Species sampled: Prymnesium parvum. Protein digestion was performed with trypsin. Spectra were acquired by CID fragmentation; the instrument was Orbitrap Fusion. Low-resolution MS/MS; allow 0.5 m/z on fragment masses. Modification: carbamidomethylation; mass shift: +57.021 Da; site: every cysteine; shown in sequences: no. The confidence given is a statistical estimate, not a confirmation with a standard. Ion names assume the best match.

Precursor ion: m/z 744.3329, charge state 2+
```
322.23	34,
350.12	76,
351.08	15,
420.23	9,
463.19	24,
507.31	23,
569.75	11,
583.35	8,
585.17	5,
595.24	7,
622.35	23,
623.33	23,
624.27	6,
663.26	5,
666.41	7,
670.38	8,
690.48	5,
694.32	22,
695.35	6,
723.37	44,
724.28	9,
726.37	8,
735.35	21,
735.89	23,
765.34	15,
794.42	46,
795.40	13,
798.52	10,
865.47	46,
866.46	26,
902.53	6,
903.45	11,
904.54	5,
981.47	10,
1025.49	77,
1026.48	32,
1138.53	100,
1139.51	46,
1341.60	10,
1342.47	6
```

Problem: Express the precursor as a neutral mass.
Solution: Multiplying (m/z − 1.00728) by 2 gives a neutral mass of 1486.651 Da.

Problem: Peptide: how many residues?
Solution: Residue count: 12.

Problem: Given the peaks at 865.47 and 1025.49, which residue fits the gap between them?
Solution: The gap equals 160.02 and corresponds to cysteine (C) with carbamidomethylation, which has a residue mass of 160.03.

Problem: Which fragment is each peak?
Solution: 420.23 [y3], 507.31 [y4], 622.35 [y5], 723.37 [y6], 794.42 [y7], 865.47 [y8], 1025.49 [y9], 1138.53 [y10], 569.75 [y10(2+)], 350.12 [b2], 463.19 [b3], 623.33 [b4], 694.32 [b5], 765.34 [b6], 866.46 [b7], 981.47 [b8], 1341.60 [b11], 322.23 [a2], 595.24 [a4], 666.41 [a5], 735.35 [precursor-H2O(2+)], 351.08 [b2 13C], 624.27 [b4 13C], 695.35 [b5 13C], 724.28 [y6 13C], 795.40 [y7 13C], 1026.48 [y9 13C], 1139.51 [y10 13C], 1342.47 [b11 13C]

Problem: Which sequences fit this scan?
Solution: YWLCAATDSCIK, 99%

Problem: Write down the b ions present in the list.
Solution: b2, b3, b4, b5, b6, b7, b8 and b11.

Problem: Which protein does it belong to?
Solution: Guanine nucleotide-binding protein subunit beta-like protein (AB1Y20_019284, A0AB34JS27), residues 245 to 256.